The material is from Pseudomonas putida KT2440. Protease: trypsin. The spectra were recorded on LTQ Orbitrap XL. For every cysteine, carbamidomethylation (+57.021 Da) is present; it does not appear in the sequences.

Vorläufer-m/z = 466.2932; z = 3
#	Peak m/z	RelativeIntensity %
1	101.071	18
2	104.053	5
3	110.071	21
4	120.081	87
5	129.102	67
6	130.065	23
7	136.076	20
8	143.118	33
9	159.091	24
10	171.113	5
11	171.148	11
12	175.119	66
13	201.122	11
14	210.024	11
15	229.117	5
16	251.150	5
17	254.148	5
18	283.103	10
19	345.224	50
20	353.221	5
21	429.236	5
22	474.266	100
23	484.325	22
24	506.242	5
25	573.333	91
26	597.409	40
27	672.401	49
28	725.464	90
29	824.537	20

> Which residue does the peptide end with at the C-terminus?
The residue is arginine (R).

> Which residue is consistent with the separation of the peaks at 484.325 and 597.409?
The residue matching the gap of 113.084 is leucine or isoleucine (L/I), residue mass 113.084.

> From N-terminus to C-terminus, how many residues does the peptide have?
12 residues in total.

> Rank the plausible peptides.
IRLTLQVVEAVR
Match confidence: secure

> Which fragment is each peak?
474.266 → y4
573.333 → y5
725.464 → b6
175.119 → y1
345.224 → y3
672.401 → y6
597.409 → b5
143.118 → int(AV-CO)
484.325 → b4
824.537 → b7
101.071 → immonium Q
201.122 → int(VE-CO)
229.117 → int(VE)
171.113 → int(AV)

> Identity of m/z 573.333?
The signal at m/z 573.333 corresponds to y5, namely the last 5 residues (VEAVR), charge 1+.

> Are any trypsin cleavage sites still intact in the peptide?
After R2; 1 in total.

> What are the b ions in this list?
b4, b5, b6 and b7.

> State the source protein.
Xenobiotic reductase (PP_1478, Q88MU0), residues 207 to 218.